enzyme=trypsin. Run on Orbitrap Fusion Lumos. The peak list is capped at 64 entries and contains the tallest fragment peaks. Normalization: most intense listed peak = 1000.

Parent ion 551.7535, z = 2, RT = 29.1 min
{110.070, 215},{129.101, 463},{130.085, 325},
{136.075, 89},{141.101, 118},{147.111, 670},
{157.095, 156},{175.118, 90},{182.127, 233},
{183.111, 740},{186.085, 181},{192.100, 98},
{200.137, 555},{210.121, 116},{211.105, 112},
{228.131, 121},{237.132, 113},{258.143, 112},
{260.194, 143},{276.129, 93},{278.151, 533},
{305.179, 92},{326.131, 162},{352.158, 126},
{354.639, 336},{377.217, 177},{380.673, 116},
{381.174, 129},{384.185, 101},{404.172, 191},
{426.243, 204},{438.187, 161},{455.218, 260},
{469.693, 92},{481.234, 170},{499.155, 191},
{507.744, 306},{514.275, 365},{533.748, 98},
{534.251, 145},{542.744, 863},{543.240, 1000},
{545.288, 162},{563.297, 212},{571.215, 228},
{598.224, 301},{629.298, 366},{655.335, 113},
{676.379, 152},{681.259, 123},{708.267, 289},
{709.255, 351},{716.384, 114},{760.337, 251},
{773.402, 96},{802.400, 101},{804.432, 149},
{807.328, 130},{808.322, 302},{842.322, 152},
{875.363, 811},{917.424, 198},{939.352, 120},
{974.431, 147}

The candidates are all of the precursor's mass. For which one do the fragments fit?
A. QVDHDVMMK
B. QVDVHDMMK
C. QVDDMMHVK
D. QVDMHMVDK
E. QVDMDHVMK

Candidate E: QVDMDHVMK. b and y ions with a match: 8 for A, 8 for B, 8 for C, 8 for D and 11 for E.

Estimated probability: 99%
Fragment annotation: 110.070 is H immonium, 129.101 is y1-H2O, 130.085 is y1-NH3, 147.111 is y1, 200.137 is a2, 210.121 is b2-H2O, 211.105 is b2-NH3, 228.131 is b2, 237.132 is HV internal, 278.151 is y2, 326.131 is b3-NH3, 352.158 is DHV internal, 354.639 is b6-H2O^2, 377.217 is y3, 380.673 is y6^2, 404.172 is b7-H2O^2, 438.187 is y7^2, 469.693 is b8-H2O^2, 499.155 is DMDH internal, 514.275 is y4, 542.744 is parent-H2O^2, 543.240 is parent-NH3^2, 571.215 is b5-H2O, 629.298 is y5, 708.267 is b6-H2O, 709.255 is b6-NH3, 760.337 is y6, 807.328 is b7-H2O, 808.322 is b7-NH3, 875.363 is y7, 939.352 is b8-NH3, 974.431 is y8
Probable co-eluting peptide: SPDFHEEIK, charge 2, m/z 551.26; its peaks: 260.194 is y2, 655.335 is y5, 802.400 is y6, 842.322 is b7, 917.424 is y7